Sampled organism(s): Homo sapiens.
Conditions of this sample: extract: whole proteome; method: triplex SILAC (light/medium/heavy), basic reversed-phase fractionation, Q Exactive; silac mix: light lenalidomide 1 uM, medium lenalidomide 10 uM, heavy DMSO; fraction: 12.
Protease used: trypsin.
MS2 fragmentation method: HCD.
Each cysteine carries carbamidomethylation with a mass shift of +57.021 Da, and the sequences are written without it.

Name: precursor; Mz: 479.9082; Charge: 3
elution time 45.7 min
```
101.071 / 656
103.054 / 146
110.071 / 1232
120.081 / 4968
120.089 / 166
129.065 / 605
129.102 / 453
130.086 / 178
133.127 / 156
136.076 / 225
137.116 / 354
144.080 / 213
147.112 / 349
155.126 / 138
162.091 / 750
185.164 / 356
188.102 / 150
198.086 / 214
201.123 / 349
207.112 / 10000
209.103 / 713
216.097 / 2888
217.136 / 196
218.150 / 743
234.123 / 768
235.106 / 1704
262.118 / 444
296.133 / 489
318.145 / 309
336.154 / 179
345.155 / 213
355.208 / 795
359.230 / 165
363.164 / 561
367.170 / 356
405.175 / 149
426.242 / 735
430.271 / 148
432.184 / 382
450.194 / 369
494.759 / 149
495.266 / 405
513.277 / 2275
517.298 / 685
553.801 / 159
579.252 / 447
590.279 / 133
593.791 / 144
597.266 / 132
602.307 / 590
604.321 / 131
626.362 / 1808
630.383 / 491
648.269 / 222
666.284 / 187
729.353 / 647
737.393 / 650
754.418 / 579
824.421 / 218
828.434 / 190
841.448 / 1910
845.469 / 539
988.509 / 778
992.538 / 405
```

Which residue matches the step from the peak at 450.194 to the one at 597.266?
The gap amounts to 147.072; the matching residue is phenylalanine (F) at residue mass 147.068.

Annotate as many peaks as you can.
* 101.071 = immonium Q
* 110.071 = immonium H
* 120.081 = immonium F
* 129.102 = y1-H2O
* 130.086 = y1-NH3
* 147.112 = y1
* 188.102 = int TN-CO
* 198.086 = int TN-H2O
* 201.123 = y2-NH3
* 207.112 = a2
* 209.103 = int AH
* 216.097 = int TN
* 218.150 = y2
* 234.123 = int NF-CO
* 235.106 = b2
* 262.118 = int NF
* 296.133 = int SAH
* 318.145 = b3-H2O
* 336.154 = b3
* 345.155 = int FTN-H2O
* 355.208 = y3
* 363.164 = int FTN
* 367.170 = int SAHA
* 426.242 = y4
* 432.184 = b4-H2O
* 450.194 = b4
* 494.759 = y9++
* 495.266 = y5-H2O
* 513.277 = y5
* 579.252 = b5-H2O
* 593.791 = y11-NH3++
* 597.266 = b5
* 602.307 = y11++
* 626.362 = y6
* 666.284 = b6-H2O
* 737.393 = y7-NH3
* 754.418 = y7
* 824.421 = y8-NH3
* 841.448 = y8
* 988.509 = y9

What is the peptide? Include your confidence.
1. SFTNFSQLSAHAK	99%

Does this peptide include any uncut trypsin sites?
Count: 0.